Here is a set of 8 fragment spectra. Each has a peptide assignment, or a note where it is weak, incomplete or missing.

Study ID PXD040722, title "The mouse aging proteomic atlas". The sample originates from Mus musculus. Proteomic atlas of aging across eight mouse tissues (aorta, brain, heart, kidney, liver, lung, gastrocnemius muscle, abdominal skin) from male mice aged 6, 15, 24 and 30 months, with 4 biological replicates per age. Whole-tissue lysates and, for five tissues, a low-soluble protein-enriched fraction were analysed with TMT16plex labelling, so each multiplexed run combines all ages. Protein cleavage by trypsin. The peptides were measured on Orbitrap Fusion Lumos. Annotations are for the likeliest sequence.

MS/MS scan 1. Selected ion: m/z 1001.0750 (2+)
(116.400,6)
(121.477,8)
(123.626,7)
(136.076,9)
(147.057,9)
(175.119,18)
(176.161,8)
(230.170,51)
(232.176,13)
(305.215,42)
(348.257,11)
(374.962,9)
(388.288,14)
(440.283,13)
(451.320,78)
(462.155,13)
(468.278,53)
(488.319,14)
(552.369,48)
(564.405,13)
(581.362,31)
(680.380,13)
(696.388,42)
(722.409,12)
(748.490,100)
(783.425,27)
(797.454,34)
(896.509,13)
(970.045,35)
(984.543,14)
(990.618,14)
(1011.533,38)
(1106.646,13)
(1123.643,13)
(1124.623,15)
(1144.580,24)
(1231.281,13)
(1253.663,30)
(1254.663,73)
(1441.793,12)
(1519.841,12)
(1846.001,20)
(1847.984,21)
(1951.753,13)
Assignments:
* 136.076 = immonium Y
* 305.215 = intact tag
* 440.283 = a1+
* 451.320 = y1+
* 468.278 = b1+
* 552.369 = y2+
* 581.362 = b2+
* 696.388 = b3+
* 748.490 = y4+
* 783.425 = b4+
* 896.509 = b5+
* 990.618 = y6+
* 1011.533 = b6+
* 1124.623 = b7+
* 1253.663 = b8+
Possible peptides: {"(tmtpro)-YIDSIDLEPVTK(tmtpro)": "99%"}
Elemental formula: C79[13C]14H151N15[15N]4O28; Cleavages seen: 10 of 11; Precursor neutral mass: 2000.135 Da; Termini: one end was not made by the enzyme

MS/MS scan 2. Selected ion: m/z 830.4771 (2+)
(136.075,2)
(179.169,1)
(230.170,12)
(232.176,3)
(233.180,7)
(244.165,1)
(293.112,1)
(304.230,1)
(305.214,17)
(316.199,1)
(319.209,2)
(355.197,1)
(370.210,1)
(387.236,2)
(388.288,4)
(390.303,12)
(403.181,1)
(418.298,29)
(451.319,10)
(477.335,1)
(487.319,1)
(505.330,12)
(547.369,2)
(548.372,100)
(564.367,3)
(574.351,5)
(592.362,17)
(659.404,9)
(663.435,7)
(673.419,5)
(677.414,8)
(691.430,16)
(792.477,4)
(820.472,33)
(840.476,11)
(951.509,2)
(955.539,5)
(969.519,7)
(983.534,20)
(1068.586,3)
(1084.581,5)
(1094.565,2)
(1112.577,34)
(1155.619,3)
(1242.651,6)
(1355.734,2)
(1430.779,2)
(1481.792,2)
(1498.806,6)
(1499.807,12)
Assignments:
* 136.075 = immonium Y
* 293.112 = int(EY)
* 305.214 = intact tag
* 390.303 = a1+
* 403.181 = int(SSVE)
* 418.298 = b1+
* 451.319 = y1+
* 477.335 = a2+
* 487.319 = b2-H2O+
* 505.330 = b2+
* 548.372 = y2+
* 564.367 = a3+
* 574.351 = b3-H2O+
* 592.362 = b3+
* 659.404 = y3-H2O+
* 663.435 = a4+
* 673.419 = b4-H2O+
* 677.414 = y3+
* 691.430 = b4+
* 792.477 = a5+
* 820.472 = b5+
* 840.476 = y4+
* 951.509 = y5-H2O+
* 955.539 = a6+
* 969.519 = y5+
* 983.534 = b6+
* 1068.586 = y6+
* 1084.581 = a7+
* 1094.565 = b7-H2O+
* 1112.577 = b7+
* 1155.619 = y7+
* 1242.651 = y8+
Possible peptides: {"(tmtpro)-LSSVEYEPK(tmtpro)": "99%"}
Elemental formula: C63[13C]14H124N12[15N]4O23; Cleavages seen: 8 of 8; Precursor neutral mass: 1658.940 Da; Termini: one end was not made by the enzyme

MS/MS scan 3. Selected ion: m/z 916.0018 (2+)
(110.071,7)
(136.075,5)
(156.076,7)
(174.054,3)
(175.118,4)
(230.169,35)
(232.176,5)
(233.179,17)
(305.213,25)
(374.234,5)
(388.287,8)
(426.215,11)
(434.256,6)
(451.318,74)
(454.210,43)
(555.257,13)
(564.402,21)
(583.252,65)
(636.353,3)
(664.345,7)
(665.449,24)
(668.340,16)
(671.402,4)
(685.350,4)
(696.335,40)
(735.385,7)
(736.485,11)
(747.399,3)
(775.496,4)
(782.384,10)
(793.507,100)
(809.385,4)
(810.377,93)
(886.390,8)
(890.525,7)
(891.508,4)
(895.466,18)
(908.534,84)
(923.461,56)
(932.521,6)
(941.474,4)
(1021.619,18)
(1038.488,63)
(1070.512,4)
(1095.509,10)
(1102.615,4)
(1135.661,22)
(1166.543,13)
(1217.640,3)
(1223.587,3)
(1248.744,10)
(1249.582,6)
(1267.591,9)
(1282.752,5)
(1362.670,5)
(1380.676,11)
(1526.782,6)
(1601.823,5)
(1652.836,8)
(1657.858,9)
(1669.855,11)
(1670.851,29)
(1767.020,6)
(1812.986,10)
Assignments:
* 305.213 = intact tag
* 426.215 = a1+
* 451.318 = y1+
* 454.210 = b1+
* 555.257 = a2+
* 564.402 = y2+
* 583.252 = b2+
* 665.449 = y3+
* 668.340 = a3+
* 696.335 = b3+
* 736.485 = y4+
* 775.496 = y5-H2O+
* 782.384 = a4+
* 793.507 = y5+
* 810.377 = b4+
* 890.525 = y6-H2O+
* 891.508 = y6-NH3+
* 895.466 = a5+
* 908.534 = y6+
* 923.461 = b5+
* 1021.619 = y7+
* 1038.488 = b6+
* 1095.509 = b7+
* 1135.661 = y8+
* 1166.543 = b8+
* 1248.744 = y9+
* 1249.582 = b9-H2O+
* 1267.591 = b9+
* 1362.670 = b10-H2O+
* 1380.676 = b10+
Possible peptides: {"[+304.2071]-C[+45.9877]EININ[+0.9840]GATLK[+304.2071]": "90%"}
Precursor neutral mass: 1829.989 Da

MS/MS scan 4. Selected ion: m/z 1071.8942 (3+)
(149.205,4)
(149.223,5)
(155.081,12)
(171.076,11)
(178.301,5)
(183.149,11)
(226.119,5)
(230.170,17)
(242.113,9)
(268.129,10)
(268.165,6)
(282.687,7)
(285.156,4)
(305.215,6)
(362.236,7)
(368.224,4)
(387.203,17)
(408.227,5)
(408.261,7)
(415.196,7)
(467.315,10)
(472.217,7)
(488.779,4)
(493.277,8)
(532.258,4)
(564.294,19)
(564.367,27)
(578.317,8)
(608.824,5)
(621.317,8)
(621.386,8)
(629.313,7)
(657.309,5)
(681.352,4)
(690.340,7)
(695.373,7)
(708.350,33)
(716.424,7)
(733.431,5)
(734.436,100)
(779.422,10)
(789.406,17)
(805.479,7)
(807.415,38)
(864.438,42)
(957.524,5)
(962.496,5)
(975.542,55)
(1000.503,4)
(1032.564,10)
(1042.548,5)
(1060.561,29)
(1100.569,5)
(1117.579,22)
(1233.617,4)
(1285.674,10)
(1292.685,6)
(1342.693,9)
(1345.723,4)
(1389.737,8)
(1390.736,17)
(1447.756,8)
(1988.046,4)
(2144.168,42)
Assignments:
* 155.081 = int(GP)
* 171.076 = int(P(ox)G)
* 226.119 = int(GPA)
* 242.113 = int(P(ox)GA)
* 268.129 = int(GPP(ox))
* 268.165 = int(GPI)
* 282.687 = y2++
* 305.215 = intact tag
* 362.236 = b1+
* 415.196 = int(PP(ox)GF)
* 493.277 = int(PAGPIG)
* 564.294 = b3+
* 564.367 = y2+
* 621.317 = b4+
* 621.386 = y3+
* 690.340 = b5-H2O+
* 695.373 = y11++
* 708.350 = b5+
* 716.424 = y4-H2O+
* 734.436 = y4+
* 779.422 = a6+
* 789.406 = b6-H2O+
* 805.479 = y5+
* 807.415 = b6+
* 864.438 = b7+
* 975.542 = y7+
* 1032.564 = a9+
* 1042.548 = b9-H2O+
* 1060.561 = b9+
* 1117.579 = b10+
* 1285.674 = b12+
* 1292.685 = y10+
* 1342.693 = b13+
* 1389.737 = y11+
Possible peptides: {"(tmtpro)-GSDGSVGPVGPAGPIGSAGPP(ox)GFP(ox)GAP(ox)GP(ox)K(tmtpro)": "70%"}
Precursor neutral mass: 3212.661 Da

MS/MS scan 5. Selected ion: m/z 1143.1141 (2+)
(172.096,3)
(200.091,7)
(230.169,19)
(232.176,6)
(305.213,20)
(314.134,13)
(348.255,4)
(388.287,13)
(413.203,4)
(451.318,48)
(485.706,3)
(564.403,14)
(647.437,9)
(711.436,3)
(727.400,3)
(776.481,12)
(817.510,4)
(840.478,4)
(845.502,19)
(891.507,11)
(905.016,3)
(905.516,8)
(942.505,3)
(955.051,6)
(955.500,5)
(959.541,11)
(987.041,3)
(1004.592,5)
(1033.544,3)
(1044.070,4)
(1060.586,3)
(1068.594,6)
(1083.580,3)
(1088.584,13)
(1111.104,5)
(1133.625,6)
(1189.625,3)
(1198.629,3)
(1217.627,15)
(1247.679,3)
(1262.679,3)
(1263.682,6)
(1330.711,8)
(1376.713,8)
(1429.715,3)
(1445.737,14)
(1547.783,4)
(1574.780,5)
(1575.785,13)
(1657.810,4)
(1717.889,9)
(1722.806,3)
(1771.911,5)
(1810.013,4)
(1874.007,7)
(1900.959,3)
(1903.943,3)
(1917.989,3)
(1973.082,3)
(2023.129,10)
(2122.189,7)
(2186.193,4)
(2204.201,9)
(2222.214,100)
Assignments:
* 305.213 = intact tag
* 451.318 = y1+
* 564.403 = y2+
* 647.437 = y3-CH4SO+
* 711.436 = y3+
* 776.481 = y4-CH4SO+
* 817.510 = a4+
* 840.478 = y4+
* 845.502 = b4+
* 891.507 = y5-CH4SO+
* 955.500 = y5+
* 959.541 = b5+
* 1004.592 = y6-CH4SO+
* 1060.586 = a6+
* 1068.594 = y6+
* 1088.584 = b6+
* 1111.104 = prec-CH4SO++
* 1133.625 = y7-CH4SO+
* 1189.625 = a7+
* 1217.627 = b7+
* 1262.679 = y8-CH4SO+
* 1330.711 = b8+
* 1376.713 = y9-CH4SO+
* 1445.737 = b9+
* 1574.780 = b10+
* 1657.810 = b11-CH4SO+
Possible peptides: {"(tmtpro)-VNVK(succ)NEEIDEM(ox)IK(tmtpro)": "90%"}
Elemental formula: C86[13C]14H167N19[15N]4O34S; Cleavages seen: 9 of 12; Precursor neutral mass: 2284.214 Da

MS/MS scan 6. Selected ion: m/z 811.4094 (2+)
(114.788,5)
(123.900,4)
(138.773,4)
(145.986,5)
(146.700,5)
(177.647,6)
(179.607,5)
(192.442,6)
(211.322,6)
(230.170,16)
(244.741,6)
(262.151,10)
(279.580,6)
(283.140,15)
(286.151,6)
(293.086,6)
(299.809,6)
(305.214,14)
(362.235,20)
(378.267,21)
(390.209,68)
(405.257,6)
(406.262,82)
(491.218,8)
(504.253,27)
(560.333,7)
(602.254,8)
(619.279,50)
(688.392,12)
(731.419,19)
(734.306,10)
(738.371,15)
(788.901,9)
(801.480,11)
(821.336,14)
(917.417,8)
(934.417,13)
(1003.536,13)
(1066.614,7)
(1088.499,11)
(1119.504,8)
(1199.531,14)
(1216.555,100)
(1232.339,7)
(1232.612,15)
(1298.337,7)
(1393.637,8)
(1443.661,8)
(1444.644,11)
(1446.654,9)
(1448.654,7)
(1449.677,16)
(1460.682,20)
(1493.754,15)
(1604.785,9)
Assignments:
* 283.140 = int(PGQ)
* 286.151 = y2-NH3+
* 305.214 = intact tag
* 378.267 = a1+
* 390.209 = y3+
* 406.262 = b1+
* 560.333 = b3+
* 602.254 = y5-NH3+
* 619.279 = y5+
* 688.392 = b4+
* 734.306 = y6+
* 738.371 = b11++
* 801.480 = b5+
* 821.336 = y7+
* 934.417 = y8+
* 1003.536 = b7+
* 1119.504 = y10+
* 1199.531 = y11-NH3+
* 1216.555 = y11+
* 1232.612 = b9+
Possible peptides: {"(tmtpro)-TPGQLSDNN(deam)SRQ": "85%", "(tmtpro)-TPGQLSDN(deam)NSRQ": "15%"}
Elemental formula: C59[13C]7H109N19[15N]2O26; Cleavages seen: 9 of 11; Precursor neutral mass: 1620.804 Da

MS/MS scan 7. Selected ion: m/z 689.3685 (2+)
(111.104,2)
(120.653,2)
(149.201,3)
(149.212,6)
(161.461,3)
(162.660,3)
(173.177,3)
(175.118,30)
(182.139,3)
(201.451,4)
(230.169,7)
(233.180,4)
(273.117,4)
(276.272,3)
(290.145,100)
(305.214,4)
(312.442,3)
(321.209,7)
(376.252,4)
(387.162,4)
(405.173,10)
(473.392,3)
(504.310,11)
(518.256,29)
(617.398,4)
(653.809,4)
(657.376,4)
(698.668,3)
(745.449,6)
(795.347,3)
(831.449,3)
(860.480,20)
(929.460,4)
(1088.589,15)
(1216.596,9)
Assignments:
* 175.118 = y1+
* 273.117 = y2-NH3+
* 290.145 = y2+
* 305.214 = intact tag
* 376.252 = b1+
* 387.162 = y3-H2O+
* 405.173 = y3+
* 504.310 = b2+
* 518.256 = y4+
* 617.398 = b3+
* 745.449 = b4+
* 860.480 = b5+
* 1088.589 = b7+
Possible peptides: {"(tmtpro)-AQLQDLN(deam)DR": "99%"}
Elemental formula: C51[13C]7H97N15[15N]2O21; Cleavages seen: 8 of 8; Precursor neutral mass: 1376.722 Da

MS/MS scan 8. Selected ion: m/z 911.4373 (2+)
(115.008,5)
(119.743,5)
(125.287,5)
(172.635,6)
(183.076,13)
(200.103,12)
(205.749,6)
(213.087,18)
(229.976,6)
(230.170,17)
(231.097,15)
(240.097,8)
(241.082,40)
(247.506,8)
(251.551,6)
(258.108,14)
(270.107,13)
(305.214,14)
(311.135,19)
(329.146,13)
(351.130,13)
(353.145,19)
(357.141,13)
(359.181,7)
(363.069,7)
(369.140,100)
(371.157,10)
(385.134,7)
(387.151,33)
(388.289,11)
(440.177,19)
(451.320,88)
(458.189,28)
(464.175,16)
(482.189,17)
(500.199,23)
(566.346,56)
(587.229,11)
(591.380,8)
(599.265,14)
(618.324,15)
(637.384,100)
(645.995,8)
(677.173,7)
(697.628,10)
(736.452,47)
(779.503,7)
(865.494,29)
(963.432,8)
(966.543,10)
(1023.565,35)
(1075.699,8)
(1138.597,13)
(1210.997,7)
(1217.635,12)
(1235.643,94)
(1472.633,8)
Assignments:
* 200.103 = int(QA)
* 213.087 = int(PD)
* 231.097 = a2+
* 240.097 = int(EQ-H2O)
* 241.082 = b2-H2O+
* 258.108 = int(EQ)
* 270.107 = int(PDG)
* 305.214 = intact tag
* 311.135 = int(EQA-H2O)
* 329.146 = int(EQA)
* 369.140 = b3-H2O+
* 371.157 = int(PDGT)
* 387.151 = b3+
* 440.177 = b4-H2O+
* 451.320 = y1+
* 458.189 = b4+
* 500.199 = int(PDGTE)
* 566.346 = y2+
* 587.229 = b5+
* 599.265 = int(PDGTEV)
* 618.324 = y9++
* 637.384 = y3+
* 736.452 = y4+
* 865.494 = y5+
* 966.543 = y6+
* 1023.565 = y7+
* 1138.597 = y8+
* 1217.635 = y9-H2O+
* 1235.643 = y9+
Possible peptides: {"EEQAEPDGTEVADK(tmtpro)": "98%"}
Elemental formula: C69[13C]7H121N17[15N]2O32; Cleavages seen: 11 of 13; Precursor neutral mass: 1820.860 Da